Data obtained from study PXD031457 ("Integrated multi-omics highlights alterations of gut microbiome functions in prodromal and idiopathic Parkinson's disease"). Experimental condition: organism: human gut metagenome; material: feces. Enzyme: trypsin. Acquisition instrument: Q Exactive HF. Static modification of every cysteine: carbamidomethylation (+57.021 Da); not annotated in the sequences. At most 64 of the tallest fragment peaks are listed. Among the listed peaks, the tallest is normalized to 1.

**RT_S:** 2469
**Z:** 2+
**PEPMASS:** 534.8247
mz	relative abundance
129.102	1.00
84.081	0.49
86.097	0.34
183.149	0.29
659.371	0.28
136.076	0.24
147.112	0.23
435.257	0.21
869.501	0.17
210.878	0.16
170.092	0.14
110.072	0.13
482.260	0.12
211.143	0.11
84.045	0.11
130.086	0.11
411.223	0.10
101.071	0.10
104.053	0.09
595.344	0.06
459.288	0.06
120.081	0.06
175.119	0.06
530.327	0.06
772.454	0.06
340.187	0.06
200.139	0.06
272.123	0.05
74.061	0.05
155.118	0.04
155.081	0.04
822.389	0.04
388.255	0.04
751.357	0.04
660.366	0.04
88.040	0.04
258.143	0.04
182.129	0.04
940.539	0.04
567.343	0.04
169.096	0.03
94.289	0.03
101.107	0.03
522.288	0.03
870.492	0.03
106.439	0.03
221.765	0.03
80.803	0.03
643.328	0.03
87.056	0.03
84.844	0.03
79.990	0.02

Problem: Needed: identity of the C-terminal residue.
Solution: Lysine (K)

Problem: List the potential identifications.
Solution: KAPIEAALQK
Probability correct: 99%

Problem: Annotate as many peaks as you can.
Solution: 84.045 [imm(E-H2O)] | 84.081 [imm(K-NH3)] | 86.097 [imm(L/I)] | 101.071 [imm(Q)] | 101.107 [a1] | 129.102 [y1-H2O] | 130.086 [y1-NH3] | 147.112 [y1] | 182.129 [b2-H2O] | 200.139 [b2] | 258.143 [y2-NH3] | 272.123 [internal EAA] | 340.187 [internal PIE] | 388.255 [y3] | 411.223 [internal APIE] | 435.257 [y8²⁺] | 459.288 [y4] | 482.260 [internal PIEAA] | 522.288 [b5-NH3] | 530.327 [y5] | 595.344 [internal PIEAAL] | 659.371 [y6] | 772.454 [y7] | 869.501 [y8] | 940.539 [y9]

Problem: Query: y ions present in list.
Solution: y1, y3, y4, y5, y6, y7, y8 and y9.

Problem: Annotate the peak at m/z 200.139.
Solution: m/z 200.139 = b2; the first 2 residues (KA), charge 1+.

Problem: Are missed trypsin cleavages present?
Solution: The chain stayed uncut after K1, which makes 1.